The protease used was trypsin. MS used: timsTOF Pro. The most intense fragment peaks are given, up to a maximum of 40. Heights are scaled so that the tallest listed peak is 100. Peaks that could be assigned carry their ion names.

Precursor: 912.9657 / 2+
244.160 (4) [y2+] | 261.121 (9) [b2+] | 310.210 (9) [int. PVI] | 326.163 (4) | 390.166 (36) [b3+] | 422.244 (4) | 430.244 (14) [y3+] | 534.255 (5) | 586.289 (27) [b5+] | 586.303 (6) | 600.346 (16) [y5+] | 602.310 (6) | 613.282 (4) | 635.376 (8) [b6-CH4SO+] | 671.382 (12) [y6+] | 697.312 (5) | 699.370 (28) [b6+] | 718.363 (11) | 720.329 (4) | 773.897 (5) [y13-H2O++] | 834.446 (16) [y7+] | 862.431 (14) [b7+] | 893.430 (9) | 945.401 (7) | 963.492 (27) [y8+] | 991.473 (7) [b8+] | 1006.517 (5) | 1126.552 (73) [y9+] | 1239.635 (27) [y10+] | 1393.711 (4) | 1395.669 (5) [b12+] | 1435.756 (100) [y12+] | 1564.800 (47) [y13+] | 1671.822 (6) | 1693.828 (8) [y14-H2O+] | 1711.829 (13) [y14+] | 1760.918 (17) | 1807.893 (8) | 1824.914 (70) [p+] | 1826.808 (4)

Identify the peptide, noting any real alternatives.
LM(+15.99)EPVIYEYAGIWPK
Confidence in the match: very strong